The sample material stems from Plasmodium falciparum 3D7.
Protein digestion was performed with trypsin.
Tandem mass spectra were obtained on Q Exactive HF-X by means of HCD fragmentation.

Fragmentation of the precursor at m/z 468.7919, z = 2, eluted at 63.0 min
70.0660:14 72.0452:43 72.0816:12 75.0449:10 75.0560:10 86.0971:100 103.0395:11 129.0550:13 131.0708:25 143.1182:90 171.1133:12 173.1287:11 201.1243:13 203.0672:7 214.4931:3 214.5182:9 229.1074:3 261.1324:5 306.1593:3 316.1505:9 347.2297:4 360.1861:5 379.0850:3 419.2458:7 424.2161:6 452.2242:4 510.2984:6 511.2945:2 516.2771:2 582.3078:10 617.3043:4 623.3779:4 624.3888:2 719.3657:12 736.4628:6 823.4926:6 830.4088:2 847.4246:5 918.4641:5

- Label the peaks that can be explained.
  347.2297 [y3+ +SLK]; 510.2984 [y4+ +Y]; 623.3779 [y5+ +L]; 736.4628 [y6+ +L]; 823.4926 [y7+ +S]; 201.1243 [b2+ +LS]; 173.1287 [a2+]; 86.0971 [imm. L/I]

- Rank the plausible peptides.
    LSLLYSLK (confidence 0.99)

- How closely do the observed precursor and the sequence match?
  Theory gives m/z 468.7919; the error is then +0.1 ppm.

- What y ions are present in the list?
  y3, y4, y5, y6 and y7.

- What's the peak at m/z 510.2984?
  At m/z 510.2984: y4+, corresponding to the last 4 residues (YSLK), charge 1+.